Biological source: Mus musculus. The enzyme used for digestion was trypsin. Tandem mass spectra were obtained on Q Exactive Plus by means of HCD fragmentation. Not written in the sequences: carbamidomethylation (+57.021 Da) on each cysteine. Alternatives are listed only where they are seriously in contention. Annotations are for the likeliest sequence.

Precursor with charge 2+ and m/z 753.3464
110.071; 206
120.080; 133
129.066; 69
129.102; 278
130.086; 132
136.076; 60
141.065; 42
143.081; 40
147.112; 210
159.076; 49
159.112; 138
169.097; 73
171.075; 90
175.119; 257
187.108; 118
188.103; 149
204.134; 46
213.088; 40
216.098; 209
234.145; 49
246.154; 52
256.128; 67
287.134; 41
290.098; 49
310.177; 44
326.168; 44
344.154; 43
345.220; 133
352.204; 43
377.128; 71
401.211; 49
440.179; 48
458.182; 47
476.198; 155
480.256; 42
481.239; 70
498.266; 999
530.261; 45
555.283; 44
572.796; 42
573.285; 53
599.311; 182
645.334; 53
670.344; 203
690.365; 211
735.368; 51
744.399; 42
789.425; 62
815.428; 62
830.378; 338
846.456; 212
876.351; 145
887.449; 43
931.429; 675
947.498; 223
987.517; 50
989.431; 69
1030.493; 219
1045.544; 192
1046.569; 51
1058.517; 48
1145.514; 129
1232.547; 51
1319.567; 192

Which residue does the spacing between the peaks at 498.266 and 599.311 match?
The match is threonine (T): gap 101.045, residue mass 101.048.

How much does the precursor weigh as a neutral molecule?
Mass (neutral) 1504.678 Da, computed as (m/z − 1.00728) × 2.

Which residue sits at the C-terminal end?
The residue is arginine (R).

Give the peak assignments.
159.112 [a2+], 169.097 [b2-H2O+], 175.119 [y1+], 187.108 [b2+], 256.128 [b3-H2O+], 287.134 [y2-NH3+], 290.098 [SSD internal], 377.128 [SSSD internal], 401.211 [y3+], 458.182 [b5-H2O+], 476.198 [b5+], 480.256 [y4-H2O+], 481.239 [y4-NH3+], 498.266 [y4+], 599.311 [y5+], 670.344 [y6+], 830.378 [y7+], 931.429 [y8+], 1030.493 [y9+], 1145.514 [y10+], 1232.547 [y11+], 1319.567 [y12+]

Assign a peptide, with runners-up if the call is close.
VSSSDVTCATPPER
Match confidence: almost certain, 99%